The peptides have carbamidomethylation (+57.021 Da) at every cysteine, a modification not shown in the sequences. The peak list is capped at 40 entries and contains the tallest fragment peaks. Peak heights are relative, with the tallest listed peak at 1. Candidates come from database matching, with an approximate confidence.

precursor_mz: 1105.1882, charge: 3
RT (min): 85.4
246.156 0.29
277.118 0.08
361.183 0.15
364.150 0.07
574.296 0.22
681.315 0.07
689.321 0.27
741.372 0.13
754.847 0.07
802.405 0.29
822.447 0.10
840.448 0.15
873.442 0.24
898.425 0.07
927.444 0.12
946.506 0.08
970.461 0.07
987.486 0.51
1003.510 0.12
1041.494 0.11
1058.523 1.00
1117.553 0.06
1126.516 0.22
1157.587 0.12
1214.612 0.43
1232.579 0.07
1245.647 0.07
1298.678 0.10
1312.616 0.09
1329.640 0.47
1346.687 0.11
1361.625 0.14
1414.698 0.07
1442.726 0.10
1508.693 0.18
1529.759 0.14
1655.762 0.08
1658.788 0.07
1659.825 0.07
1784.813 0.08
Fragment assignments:
m/z 246.156: y2+
m/z 277.118: int(EF)
m/z 361.183: y3+
m/z 364.150: int(FES)
m/z 574.296: y5+
m/z 681.315: b12++
m/z 689.321: y6+
m/z 741.372: b7+
m/z 754.847: b13++
m/z 802.405: y7+
m/z 840.448: b8+
m/z 873.442: y8+
m/z 970.461: y9-NH3+
m/z 987.486: y9+
m/z 1003.510: b9+
m/z 1041.494: y19++
m/z 1058.523: y10+
m/z 1117.553: b10+
m/z 1157.587: y11+
m/z 1214.612: y12+
m/z 1232.579: b11+
m/z 1312.616: y13-NH3+
m/z 1329.640: y13+
m/z 1361.625: b12+
m/z 1442.726: y14+
m/z 1508.693: b13+
m/z 1529.759: y15+
m/z 1655.762: b14+
m/z 1658.788: y16+
m/z 1784.813: b15+
Possible peptides:
1. VGPETEKVYNDEFFESLDGVANALDNVDAR - 99%
PTMs: none
Calculated mass: 3312.5422 Da
Mass error: +0.2 ppm
Explained intensity: 85%
Bond coverage: 21 of 29
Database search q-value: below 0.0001
Measured neutral mass: 3312.543 Da

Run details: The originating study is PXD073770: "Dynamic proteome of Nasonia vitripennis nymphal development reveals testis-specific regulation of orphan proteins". Sample species: Nasonia vitripennis. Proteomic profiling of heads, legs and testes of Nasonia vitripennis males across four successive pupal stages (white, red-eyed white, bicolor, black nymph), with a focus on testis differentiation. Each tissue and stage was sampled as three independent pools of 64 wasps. The peptides come from proteins digested with trypsin. The mass spectrometer was Q Exactive HF.